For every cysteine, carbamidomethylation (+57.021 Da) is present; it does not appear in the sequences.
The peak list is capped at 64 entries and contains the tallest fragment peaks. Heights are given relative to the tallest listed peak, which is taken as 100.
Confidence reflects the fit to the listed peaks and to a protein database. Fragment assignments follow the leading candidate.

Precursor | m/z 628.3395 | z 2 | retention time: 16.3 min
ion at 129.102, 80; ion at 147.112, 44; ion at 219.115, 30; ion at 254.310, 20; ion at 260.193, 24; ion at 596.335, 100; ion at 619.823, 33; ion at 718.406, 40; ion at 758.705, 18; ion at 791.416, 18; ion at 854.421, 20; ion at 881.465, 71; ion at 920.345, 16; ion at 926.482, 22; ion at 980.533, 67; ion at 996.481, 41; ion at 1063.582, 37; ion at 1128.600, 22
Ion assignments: 596.335 [precursor-CH4SO²⁺], 129.102 [y1-H2O], 881.465 [y9], 980.533 [y10], 147.112 [y1], 996.481 [b10], 718.406 [y8], 619.823 [precursor-NH3²⁺], 260.193 [y2], 854.421 [b8]
Peptide: KM[Oxidation]VYASSAAAIK
How sure: firm, 99%
Calculated monoisotopic mass: 1254.6642 Da
Mass error: +0.2 ppm
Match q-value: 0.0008
From protein: Actin-depolymerizing factor 1, isoforms a/b (F53E2.2, Q07750)
Neutral mass: 1254.664 Da

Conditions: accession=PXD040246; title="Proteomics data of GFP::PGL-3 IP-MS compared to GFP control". The sample originates from Caenorhabditis elegans. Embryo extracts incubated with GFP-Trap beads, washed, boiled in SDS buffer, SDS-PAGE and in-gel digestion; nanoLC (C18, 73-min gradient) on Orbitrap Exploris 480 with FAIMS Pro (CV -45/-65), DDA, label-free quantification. Conditions of this sample: material: embryos; treatment: heat stress (26 °C); extract: GFP-Trap immunoprecipitation. Protein cleavage by trypsin. Acquisition: HCD on Orbitrap Exploris 480.